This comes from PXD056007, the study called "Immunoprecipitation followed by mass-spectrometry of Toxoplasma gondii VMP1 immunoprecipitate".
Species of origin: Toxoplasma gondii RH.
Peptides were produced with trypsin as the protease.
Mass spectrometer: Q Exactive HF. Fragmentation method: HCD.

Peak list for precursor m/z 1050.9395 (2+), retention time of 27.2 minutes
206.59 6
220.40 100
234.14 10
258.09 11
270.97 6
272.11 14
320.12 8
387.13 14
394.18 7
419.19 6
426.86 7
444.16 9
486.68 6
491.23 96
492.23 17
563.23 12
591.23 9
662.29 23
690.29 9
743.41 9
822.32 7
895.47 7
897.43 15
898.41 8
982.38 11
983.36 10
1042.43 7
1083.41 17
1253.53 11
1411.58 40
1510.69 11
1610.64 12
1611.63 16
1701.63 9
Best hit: C[Pyro-carbamidomethyl]KDGFVGTGLTC[Carbamidomethyl]SEDPC[Carbamidomethyl]SK (confidence 0.75); alternatively other (confidence 0.25)
What each peak is: y4 = 491.23, y13 = 1411.58, a6 = 662.29, y9 = 1083.41, b3 = 387.13, b2 = 272.11, b15 = 1610.64, a5 = 563.23, y11 = 1253.53, y8 = 982.38, int. PC[Carbamidomethyl] = 258.09, y2 = 234.14, b6 = 690.29, b5 = 591.23, b4 = 444.16, int. DGF = 320.12, prec-NH3^2 = 1042.43, y3 = 394.18, y7 = 822.32